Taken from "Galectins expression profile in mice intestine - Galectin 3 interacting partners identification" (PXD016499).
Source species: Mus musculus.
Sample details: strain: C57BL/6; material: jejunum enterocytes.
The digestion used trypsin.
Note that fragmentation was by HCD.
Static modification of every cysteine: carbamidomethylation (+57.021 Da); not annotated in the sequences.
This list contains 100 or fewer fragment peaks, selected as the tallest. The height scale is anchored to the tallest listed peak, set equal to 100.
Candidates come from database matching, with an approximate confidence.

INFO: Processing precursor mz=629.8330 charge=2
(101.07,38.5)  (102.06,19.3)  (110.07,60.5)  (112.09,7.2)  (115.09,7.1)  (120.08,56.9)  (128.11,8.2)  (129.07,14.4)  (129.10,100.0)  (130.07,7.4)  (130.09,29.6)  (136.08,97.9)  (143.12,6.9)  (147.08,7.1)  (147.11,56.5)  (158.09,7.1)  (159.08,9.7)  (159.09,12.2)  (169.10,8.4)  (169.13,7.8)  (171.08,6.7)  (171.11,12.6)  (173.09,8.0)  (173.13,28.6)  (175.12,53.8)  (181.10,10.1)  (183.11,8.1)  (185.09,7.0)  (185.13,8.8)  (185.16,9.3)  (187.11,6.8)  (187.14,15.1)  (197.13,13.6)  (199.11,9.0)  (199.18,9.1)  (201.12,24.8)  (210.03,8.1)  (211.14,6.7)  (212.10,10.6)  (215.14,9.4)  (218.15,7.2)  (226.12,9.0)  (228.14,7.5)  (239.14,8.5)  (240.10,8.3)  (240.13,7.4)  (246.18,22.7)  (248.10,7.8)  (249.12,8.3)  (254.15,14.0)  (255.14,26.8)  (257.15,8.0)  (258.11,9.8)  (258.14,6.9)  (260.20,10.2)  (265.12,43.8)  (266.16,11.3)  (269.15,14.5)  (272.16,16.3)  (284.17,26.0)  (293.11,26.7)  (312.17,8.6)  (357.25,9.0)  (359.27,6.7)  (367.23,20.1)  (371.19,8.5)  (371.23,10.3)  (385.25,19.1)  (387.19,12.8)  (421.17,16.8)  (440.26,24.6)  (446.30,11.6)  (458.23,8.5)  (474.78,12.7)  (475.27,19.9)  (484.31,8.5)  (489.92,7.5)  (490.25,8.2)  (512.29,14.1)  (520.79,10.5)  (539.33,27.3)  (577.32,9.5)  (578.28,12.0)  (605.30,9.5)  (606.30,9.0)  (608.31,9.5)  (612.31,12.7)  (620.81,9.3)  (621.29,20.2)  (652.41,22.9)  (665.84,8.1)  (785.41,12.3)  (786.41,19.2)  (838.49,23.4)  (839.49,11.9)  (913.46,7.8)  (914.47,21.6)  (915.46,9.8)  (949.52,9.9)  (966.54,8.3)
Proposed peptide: YEQWIVGVHK
Match probability: 99%
Modified residues: none | Formula: C60H87N15O15 | Monoisotopic mass: 1257.6506 Da | Error: +0.7 ppm | Matched intensity: 40% | Bond coverage: 7 of 9 | Species: Mus musculus | Observed mass: 1257.651 Da
Peak assignments:
147.11 y1
284.17 y2
440.26 y4
539.33 y5
652.41 y6
838.49 y7
966.54 y8
293.11 b2
421.17 b3
129.10 y1-H2O
130.09 y1-NH3
266.16 y2-H2O
949.52 y8-NH3
265.12 a2
101.07 imm Q
102.06 imm E
110.07 imm H
136.08 imm Y
159.09 imm W